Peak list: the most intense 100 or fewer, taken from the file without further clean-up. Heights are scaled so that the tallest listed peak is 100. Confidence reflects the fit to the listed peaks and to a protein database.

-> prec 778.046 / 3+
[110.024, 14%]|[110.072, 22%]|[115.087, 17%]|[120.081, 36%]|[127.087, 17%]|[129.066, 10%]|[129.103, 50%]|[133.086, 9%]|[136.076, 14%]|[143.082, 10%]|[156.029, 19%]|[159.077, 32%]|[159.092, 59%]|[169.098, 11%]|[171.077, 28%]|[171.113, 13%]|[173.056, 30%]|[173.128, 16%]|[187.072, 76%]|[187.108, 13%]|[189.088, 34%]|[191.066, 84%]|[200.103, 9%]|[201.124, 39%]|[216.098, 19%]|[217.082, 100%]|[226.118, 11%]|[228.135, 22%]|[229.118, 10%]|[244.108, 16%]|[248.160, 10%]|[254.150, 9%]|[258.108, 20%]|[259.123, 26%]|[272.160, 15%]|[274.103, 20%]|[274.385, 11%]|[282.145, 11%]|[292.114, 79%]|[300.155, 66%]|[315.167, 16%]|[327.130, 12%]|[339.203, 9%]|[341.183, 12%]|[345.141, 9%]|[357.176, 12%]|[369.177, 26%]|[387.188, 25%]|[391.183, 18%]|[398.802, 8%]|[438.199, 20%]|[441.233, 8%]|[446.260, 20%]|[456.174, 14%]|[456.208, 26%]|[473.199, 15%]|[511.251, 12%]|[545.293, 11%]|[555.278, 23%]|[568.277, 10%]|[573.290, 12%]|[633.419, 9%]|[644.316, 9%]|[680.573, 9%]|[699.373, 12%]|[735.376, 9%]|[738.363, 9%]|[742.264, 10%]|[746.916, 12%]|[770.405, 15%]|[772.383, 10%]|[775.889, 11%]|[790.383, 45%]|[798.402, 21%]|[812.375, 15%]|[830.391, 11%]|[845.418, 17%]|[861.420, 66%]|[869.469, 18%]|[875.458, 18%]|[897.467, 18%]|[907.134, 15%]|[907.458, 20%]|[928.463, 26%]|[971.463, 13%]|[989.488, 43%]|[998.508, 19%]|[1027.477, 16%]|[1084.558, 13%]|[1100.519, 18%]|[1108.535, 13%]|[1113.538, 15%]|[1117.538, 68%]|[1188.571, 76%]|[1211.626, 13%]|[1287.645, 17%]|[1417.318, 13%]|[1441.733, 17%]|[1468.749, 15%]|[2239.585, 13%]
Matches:
1. DALSSVQESQVAQQARGWVTDG [confident]
Modified residues: none; Chemical formula: C97H154N30O37; Calculated mass: 2331.1091 Da; Protein match: Apolipoprotein C-III (APOC3, P02656); Species: Homo sapiens; Neutral mass: 2331.116 Da; Residues whose order the peaks leave open: D1-A2, S5-V6, Q7-E8, S9-Q10, R16-W18, D21-G22
Ion assignments:
m/z 217.082: int(ES)
m/z 191.066: y2
m/z 292.114: y3
m/z 187.072: b2
m/z 1188.571: y11
m/z 1117.538: y10
m/z 861.420: y8
m/z 300.155: b3
m/z 159.092: imm W
m/z 790.383: y7
m/z 989.488: y9
m/z 201.124: int(LS)
m/z 189.088: int(ES-CO)
m/z 159.077: a2
m/z 173.056: y2-H2O
m/z 369.177: b4-H2O
m/z 456.208: b5-H2O
m/z 387.188: b4
m/z 555.278: b6-H2O
m/z 228.135: int(VQ)
m/z 258.108: int(QE)
m/z 274.103: y3-H2O
m/z 216.098: int(SQ)
m/z 1100.519: y10-NH3
m/z 391.183: y4
m/z 1287.645: y12
m/z 315.167: int(SVQ)
m/z 244.108: int(GW)
m/z 173.128: int(LS-CO)
m/z 1027.477: b10-H2O
m/z 272.160: a3
m/z 473.199: int(QESQ)
m/z 812.375: b8-H2O
m/z 171.113: int(VA)
m/z 187.108: int(SV)
m/z 327.130: int(QES-H2O)
m/z 357.176: int(VQE)
m/z 573.290: b6
m/z 169.098: int(SV-H2O)
m/z 282.145: b3-H2O
m/z 545.293: a6
m/z 830.391: b8
m/z 200.103: int(AQ)
m/z 345.141: int(QES)

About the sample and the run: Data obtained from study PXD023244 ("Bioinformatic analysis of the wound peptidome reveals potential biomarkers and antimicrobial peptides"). Species: Homo sapiens. Recorded for this sample: material: wound fluid; method: Q Exactive HF-X, label free, data-dependent acquisition. The peptides under study were measured in the absence of a protease digestion step.